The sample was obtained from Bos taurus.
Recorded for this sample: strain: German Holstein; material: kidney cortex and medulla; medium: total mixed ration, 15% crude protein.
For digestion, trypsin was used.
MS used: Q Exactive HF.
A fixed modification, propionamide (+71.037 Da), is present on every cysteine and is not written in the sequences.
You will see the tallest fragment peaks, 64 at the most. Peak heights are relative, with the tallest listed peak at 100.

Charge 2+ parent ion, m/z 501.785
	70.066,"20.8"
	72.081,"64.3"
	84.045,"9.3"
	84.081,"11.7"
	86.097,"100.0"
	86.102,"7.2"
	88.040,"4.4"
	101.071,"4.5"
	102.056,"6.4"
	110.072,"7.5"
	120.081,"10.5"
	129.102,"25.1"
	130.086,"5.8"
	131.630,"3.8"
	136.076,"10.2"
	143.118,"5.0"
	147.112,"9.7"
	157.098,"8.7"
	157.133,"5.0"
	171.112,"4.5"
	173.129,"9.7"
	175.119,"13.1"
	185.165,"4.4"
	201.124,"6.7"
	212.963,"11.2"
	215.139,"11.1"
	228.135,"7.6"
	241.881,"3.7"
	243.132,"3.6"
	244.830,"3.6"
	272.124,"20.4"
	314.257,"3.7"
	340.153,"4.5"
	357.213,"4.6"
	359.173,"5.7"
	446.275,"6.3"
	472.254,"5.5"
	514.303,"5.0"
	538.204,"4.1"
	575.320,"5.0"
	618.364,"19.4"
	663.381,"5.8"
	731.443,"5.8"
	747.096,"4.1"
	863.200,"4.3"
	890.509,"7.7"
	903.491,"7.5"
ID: VGDLPNFIK
Match probability: 98%
Modifications: none | Elemental formula: C47H75N11O13 | Monoisotopic mass: 1001.5546 Da | Explained intensity: 63% | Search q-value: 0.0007 | Protein match: Fibrocystin (PKHD1, E1BK86) | Location: 843-851 | Protein's organism: Bos taurus
Annotated peaks: 70.07 imm P | 72.08 imm V | 84.08 imm K-NH3 | 86.10 imm L/I | 88.04 imm D | 120.08 imm F | 129.10 a2 | 130.09 y1-NH3 | 147.11 y1 | 157.10 b2 | 272.12 b3 | 359.17 internal PNF | 472.25 internal LPNF | 618.36 y5 | 731.44 y6 | 903.49 y8